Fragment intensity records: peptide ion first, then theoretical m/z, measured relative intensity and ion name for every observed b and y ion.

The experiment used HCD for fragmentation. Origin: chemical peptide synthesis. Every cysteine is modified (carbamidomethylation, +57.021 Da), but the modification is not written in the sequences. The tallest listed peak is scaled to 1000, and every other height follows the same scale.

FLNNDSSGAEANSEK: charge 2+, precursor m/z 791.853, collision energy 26
m/z 1436.592 (I 23) <b14>
m/z 1435.630 (I 22) <y14>
m/z 1322.546 (I 907) <y13>
m/z 1307.550 (I 14) <b13>
m/z 1220.518 (I 38) <b12>
m/z 1208.503 (I 534) <y12>
m/z 1106.475 (I 47) <b11>
m/z 1094.460 (I 577) <y11>
m/z 1035.438 (I 50) <b10>
m/z 979.433 (I 1000) <y10>
m/z 906.395 (I 47) <b9>
m/z 892.401 (I 774) <y9>
m/z 835.358 (I 24) <b8>
m/z 805.369 (I 738) <y8>
m/z 778.337 (I 28) <b7>
m/z 748.347 (I 197) <y7>
m/z 718.318 (I 251) <y14++>
m/z 691.305 (I 76) <b6>
m/z 677.310 (I 372) <y6>
m/z 661.776 (I 678) <y13++>
m/z 604.755 (I 35) <y12++>
m/z 604.273 (I 286) <b5>
m/z 548.267 (I 368) <y5>
m/z 490.220 (I 12) <y10++>
m/z 489.246 (I 121) <b4>
m/z 477.230 (I 290) <y4>
m/z 375.203 (I 280) <b3>
m/z 363.187 (I 219) <y3>
m/z 276.155 (I 67) <y2>
m/z 261.160 (I 523) <b2>
m/z 147.113 (I 83) <y1>

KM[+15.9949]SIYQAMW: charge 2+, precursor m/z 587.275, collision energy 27
m/z 969.453 (I 665) <b8>
m/z 898.413 (I 7) <y7>
m/z 838.413 (I 739) <b7>
m/z 767.376 (I 175) <b6>
m/z 698.297 (I 24) <y5>
m/z 639.317 (I 85) <b5>
m/z 535.233 (I 25) <y4>
m/z 485.230 (I 19) <b8++>
m/z 476.254 (I 107) <b4>
m/z 419.710 (I 277) <b7++>
m/z 407.175 (I 40) <y3>
m/z 384.191 (I 193) <b6++>
m/z 363.170 (I 43) <b3>
m/z 336.138 (I 394) <y2>
m/z 320.162 (I 12) <b5++>
m/z 276.138 (I 27) <b2>
m/z 205.097 (I 1000) <y1>

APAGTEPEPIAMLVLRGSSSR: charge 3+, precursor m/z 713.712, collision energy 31
m/z 1034.546 (I 23) <y20++>
m/z 986.020 (I 277) <y19++>
m/z 963.478 (I 11) <b10>
m/z 950.501 (I 269) <y18++>
m/z 921.991 (I 115) <y17++>
m/z 871.467 (I 179) <y16++>
m/z 806.946 (I 1000) <y15++>
m/z 758.419 (I 36) <y14++>
m/z 753.341 (I 11) <b8>
m/z 693.898 (I 176) <y13++>
m/z 649.338 (I 4) <y6>
m/z 588.830 (I 21) <y11++>
m/z 553.311 (I 8) <y10++>
m/z 527.246 (I 141) <b6>
m/z 493.237 (I 17) <y5>
m/z 487.791 (I 4) <y9++>
m/z 398.203 (I 53) <b5>
m/z 297.156 (I 72) <b4>
m/z 240.134 (I 115) <b3>
m/z 175.119 (I 33) <y1>
m/z 169.097 (I 258) <b2>

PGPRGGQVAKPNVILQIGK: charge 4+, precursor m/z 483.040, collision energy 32
m/z 981.609 (I 202) <y9>
m/z 948.537 (I 47) <b10>
m/z 884.556 (I 43) <y8>
m/z 820.442 (I 164) <b9>
m/z 806.968 (I 90) <b16++>
m/z 770.513 (I 76) <y7>
m/z 749.405 (I 102) <b8>
m/z 742.938 (I 253) <b15++>
m/z 686.396 (I 407) <b14++>
m/z 671.445 (I 314) <y6>
m/z 650.337 (I 178) <b7>
m/z 640.408 (I 73) <y12++>
m/z 629.854 (I 653) <b13++>
m/z 611.367 (I 1000) <y18+++>
m/z 592.360 (I 554) <y17+++>
m/z 590.874 (I 84) <y11++>
m/z 580.320 (I 155) <b12++>
m/z 558.361 (I 580) <y5>
m/z 555.356 (I 51) <y10++>
m/z 538.314 (I 83) <b16+++>
m/z 523.299 (I 72) <b11++>
m/z 522.278 (I 64) <b6>
m/z 495.628 (I 118) <b15+++>
m/z 491.308 (I 278) <y9++>
m/z 474.772 (I 113) <b10++>
m/z 457.933 (I 142) <b14+++>
m/z 445.277 (I 162) <y4>
m/z 427.275 (I 28) <y12+++>
m/z 420.239 (I 277) <b13+++>
m/z 410.725 (I 99) <b9++>
m/z 387.216 (I 35) <b12+++>
m/z 375.206 (I 156) <b8++>
m/z 349.202 (I 22) <b11+++>
m/z 325.672 (I 185) <b7++>
m/z 317.218 (I 358) <y3>
m/z 279.684 (I 40) <y5++>
m/z 261.643 (I 25) <b6++>
m/z 233.132 (I 40) <b5++>
m/z 204.621 (I 22) <b4++>
m/z 204.134 (I 612) <y2>
m/z 159.113 (I 59) <y3++>
m/z 155.081 (I 302) <b2>
m/z 147.113 (I 402) <y1>

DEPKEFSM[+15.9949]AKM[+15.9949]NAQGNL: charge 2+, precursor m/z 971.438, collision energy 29
m/z 1343.608 (I 93) <y12>
m/z 1196.540 (I 138) <y11>
m/z 1179.535 (I 88) <b10>
m/z 1109.508 (I 60) <y10>
m/z 1051.440 (I 81) <b9>
m/z 913.924 (I 103) <y16++>
m/z 905.890 (I 279) <b16++>
m/z 891.435 (I 112) <y8>
m/z 849.403 (I 1000) <y15++>
m/z 848.869 (I 45) <b15++>
m/z 833.368 (I 74) <b7>
m/z 820.358 (I 151) <b14++>
m/z 800.877 (I 60) <y14++>
m/z 763.340 (I 68) <y7>
m/z 756.329 (I 73) <b13++>
m/z 746.336 (I 243) <b6>
m/z 616.305 (I 48) <y6>
m/z 599.267 (I 288) <b5>
m/z 502.262 (I 217) <y5>
m/z 470.225 (I 35) <b4>
m/z 431.225 (I 150) <y4>
m/z 342.130 (I 26) <b3>
m/z 303.166 (I 31) <y3>
m/z 246.145 (I 50) <y2>
m/z 245.077 (I 94) <b2>

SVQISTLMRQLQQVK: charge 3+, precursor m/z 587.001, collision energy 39
m/z 1331.746 (I 187) <y11>
m/z 1030.583 (I 101) <y8>
m/z 743.441 (I 119) <y6>
m/z 722.919 (I 114) <y12++>
m/z 666.377 (I 467) <y11++>
m/z 622.861 (I 138) <y10++>
m/z 572.337 (I 139) <y9++>
m/z 502.298 (I 64) <y4>
m/z 450.275 (I 88) <y7++>
m/z 374.240 (I 115) <y3>
m/z 315.166 (I 274) <b3>
m/z 246.181 (I 348) <y2>
m/z 187.108 (I 466) <b2>
m/z 147.113 (I 1000) <y1>

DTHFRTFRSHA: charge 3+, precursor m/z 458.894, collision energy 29
m/z 718.363 (I 32) <y6>
m/z 657.310 (I 10) <b5>
m/z 643.313 (I 148) <b10++>
m/z 630.323 (I 87) <y10++>
m/z 617.315 (I 23) <y5>
m/z 579.799 (I 1000) <y9++>
m/z 574.783 (I 31) <b9++>
m/z 531.267 (I 18) <b8++>
m/z 511.270 (I 814) <y8++>
m/z 470.247 (I 14) <y4>
m/z 453.217 (I 718) <b7++>
m/z 437.736 (I 96) <y7++>
m/z 379.683 (I 8) <b6++>
m/z 359.685 (I 8) <y6++>
m/z 354.141 (I 72) <b3>
m/z 329.159 (I 49) <b5++>
m/z 314.146 (I 18) <y3>
m/z 227.114 (I 23) <y2>
m/z 217.082 (I 66) <b2>